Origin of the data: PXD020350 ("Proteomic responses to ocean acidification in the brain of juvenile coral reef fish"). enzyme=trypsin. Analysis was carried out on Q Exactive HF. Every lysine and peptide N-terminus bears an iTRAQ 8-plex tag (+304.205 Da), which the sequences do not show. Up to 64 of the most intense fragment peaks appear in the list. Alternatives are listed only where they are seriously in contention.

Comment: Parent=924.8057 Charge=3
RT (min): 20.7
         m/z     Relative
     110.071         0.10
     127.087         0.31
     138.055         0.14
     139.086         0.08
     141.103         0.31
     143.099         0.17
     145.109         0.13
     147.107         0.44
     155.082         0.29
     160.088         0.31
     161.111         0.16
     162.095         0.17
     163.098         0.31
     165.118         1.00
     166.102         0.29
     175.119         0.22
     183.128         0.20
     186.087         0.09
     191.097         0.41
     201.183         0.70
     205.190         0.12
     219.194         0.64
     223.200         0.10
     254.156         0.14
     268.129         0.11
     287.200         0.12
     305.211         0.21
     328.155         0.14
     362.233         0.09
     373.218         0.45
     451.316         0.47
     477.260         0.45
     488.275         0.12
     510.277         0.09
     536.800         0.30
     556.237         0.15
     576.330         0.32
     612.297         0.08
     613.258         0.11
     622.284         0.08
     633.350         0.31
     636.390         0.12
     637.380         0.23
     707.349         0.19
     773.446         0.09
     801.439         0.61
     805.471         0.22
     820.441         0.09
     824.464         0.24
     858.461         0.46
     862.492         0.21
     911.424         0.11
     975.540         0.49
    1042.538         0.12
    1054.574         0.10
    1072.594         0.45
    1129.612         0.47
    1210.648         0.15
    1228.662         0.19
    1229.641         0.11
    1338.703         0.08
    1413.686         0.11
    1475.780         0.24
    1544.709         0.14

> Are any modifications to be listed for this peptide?
Yes, this peptide carries oxidation on P18.

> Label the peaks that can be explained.
y(1) +K at 451.32, y(3) +GE at 637.38, y(5) +PA at 805.47, y(6) +G at 862.49, y(7) +P(+15.99) at 975.54, y(7)^2 at 488.28, y(8) +P at 1072.59, y(8)^2 at 536.80, y(9) +G at 1129.61, b(1) +G at 362.23, b(2) +D at 477.26, b(3) +V at 576.33, b(4) +G at 633.35, b(6) +PA at 801.44, b(7) +G at 858.46, b(9) +PS at 1042.54, b(13) at 1413.69, y(8)-H2O at 1054.57, a(6) at 773.45, int GPP(+15.99) at 268.13, int PSGEQG at 556.24, tag ion at 305.21

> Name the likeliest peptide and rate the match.
GDVGPAGPSGEQGMVGPP(+15.99)GPAGEK
Assignment confidence: very high
Could also be: none

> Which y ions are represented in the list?
y1, y3, y5, y6, y7, y8 and y9.